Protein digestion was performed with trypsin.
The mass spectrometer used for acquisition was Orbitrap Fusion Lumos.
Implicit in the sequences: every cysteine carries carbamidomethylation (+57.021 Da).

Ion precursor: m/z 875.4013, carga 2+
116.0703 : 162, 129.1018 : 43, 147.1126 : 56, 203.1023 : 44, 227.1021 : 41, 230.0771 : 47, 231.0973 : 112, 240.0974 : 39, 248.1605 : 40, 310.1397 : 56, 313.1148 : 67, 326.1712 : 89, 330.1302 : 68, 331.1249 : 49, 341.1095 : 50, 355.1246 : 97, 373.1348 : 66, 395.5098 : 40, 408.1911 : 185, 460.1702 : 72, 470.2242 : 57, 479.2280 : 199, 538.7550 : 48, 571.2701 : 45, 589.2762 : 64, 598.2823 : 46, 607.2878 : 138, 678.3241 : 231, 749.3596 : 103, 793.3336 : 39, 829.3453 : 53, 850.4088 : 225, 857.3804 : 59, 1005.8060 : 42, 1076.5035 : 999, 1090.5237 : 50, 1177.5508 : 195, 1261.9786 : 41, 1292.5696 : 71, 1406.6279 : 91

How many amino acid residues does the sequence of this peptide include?
16 residues in total.

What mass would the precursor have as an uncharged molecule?
1748.788 Da, where the mass equals 2 times (m/z − 1.00728).

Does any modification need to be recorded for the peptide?
Nope.

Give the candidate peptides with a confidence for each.
LTENDTPETAAQACTK (0.99)

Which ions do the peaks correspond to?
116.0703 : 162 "?", 129.1018 : 43 "y1-H2O", 147.1126 : 56 "y1", 203.1023 : 44 "int. TE-CO", 227.1021 : 41 "int. PE", 230.0771 : 47 "int. ND", 231.0973 : 112 "int. TE", 240.0974 : 39 "?", 248.1605 : 40 "y2", 310.1397 : 56 "?", 313.1148 : 67 "int. NDT-H2O", 326.1712 : 89 "b3-H2O", 330.1302 : 68 "?", 331.1249 : 49 "int. NDT", 341.1095 : 50 "?", 355.1246 : 97 "?", 373.1348 : 66 "?", 395.5098 : 40 "?", 408.1911 : 185 "y3", 460.1702 : 72 "int. TEND", 470.2242 : 57 "int. PETAA", 479.2280 : 199 "y4", 538.7550 : 48 "y10^2", 571.2701 : 45 "?", 589.2762 : 64 "y11^2", 598.2823 : 46 "int. PETAAQ", 607.2878 : 138 "y5", 678.3241 : 231 "y6", 749.3596 : 103 "y7", 793.3336 : 39 "?", 829.3453 : 53 "?", 850.4088 : 225 "y8", 857.3804 : 59 "?", 1005.8060 : 42 "?", 1076.5035 : 999 "y10", 1090.5237 : 50 "?", 1177.5508 : 195 "y11", 1261.9786 : 41 "?", 1292.5696 : 71 "y12", 1406.6279 : 91 "y13"

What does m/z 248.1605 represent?
The peak at m/z 248.1605 is the ion y2, which here means the last 2 residues (TK), charge 1+.